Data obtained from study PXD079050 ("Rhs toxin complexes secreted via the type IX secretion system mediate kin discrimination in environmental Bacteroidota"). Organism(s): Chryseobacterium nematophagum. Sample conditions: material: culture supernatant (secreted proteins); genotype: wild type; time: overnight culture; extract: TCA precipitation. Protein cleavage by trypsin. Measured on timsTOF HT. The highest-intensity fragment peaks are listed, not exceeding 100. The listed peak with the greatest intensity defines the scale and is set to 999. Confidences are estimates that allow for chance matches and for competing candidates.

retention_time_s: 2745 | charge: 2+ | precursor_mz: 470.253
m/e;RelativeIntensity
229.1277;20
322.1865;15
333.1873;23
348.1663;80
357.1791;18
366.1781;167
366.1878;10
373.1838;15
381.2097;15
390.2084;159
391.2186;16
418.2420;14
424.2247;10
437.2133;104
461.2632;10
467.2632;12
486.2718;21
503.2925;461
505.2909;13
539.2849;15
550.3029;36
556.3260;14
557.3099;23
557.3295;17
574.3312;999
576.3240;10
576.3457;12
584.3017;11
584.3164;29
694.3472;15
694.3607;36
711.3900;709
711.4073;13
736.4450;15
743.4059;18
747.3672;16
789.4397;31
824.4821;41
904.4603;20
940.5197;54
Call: ELFIN[+0.9840]FR - leaning, 70%
Matched peaks:
ion	m/z
y2	322.19
y3	437.21
y4	550.30
b3	390.21
b4	503.29
b6-H2O	747.37